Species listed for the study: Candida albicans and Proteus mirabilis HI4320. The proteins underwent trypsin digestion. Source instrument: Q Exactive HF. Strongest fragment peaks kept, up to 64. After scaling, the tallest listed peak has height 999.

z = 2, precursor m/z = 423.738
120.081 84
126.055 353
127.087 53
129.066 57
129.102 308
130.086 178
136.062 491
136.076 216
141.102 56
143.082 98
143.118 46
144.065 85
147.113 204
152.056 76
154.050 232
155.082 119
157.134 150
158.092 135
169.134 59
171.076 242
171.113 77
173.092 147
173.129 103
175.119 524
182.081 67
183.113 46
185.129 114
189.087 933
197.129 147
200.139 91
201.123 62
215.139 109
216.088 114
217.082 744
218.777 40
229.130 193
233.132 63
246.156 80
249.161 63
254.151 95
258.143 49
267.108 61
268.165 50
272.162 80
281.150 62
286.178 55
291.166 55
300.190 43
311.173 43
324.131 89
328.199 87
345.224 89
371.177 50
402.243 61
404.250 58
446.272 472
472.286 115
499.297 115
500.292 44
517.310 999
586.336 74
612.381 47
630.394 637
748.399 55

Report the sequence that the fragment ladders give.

The precursor, m/z 423.738 with charge state 2+, has neutral mass 845.461 Da.

From a start of water plus a proton (19.018), the y ions read from the C-terminal end:
y1 175.119: +156.101 = R
y2 246.156: +71.037 = A
y3 345.224: +99.068 = V
y4 446.272: +101.048 = T
y5 517.310: +71.038 = A
y6 630.394: +113.084 = L/I
Last y ion to whole peptide (MH+): 216.07 = a gap that could be D + T, or E + S

Partial sequence: (216.07 Da)LATVAR. L stands for leucine or isoleucine, which have the same mass.

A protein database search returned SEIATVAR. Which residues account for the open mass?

- SE: calculated 216.075, observed 216.07
The whole peptide comes to 845.461 Da, against 845.461 measured.

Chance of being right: 99%
Fragment matches: {"143.118": "internal-VA-CO", "155.082": "internal-AT-H2O", "157.134": "internal-IA-CO", "158.092": "y1-NH3", "171.113": "internal-VA", "173.092": "internal-AT", "173.129": "internal-TV-CO", "175.119": "y1", "183.113": "internal-TV-H2O", "185.129": "internal-IA", "189.087": "a2", "201.123": "internal-TV", "217.082": "b2", "229.130": "y2-NH3", "246.156": "y2", "254.151": "internal-ATV-H2O", "268.165": "internal-IAT-H2O", "272.162": "internal-ATV", "286.178": "internal-IAT", "328.199": "y3-NH3", "345.224": "y3", "446.272": "y4", "499.297": "y5-H2O", "517.310": "y5", "612.381": "y6-H2O", "630.394": "y6"}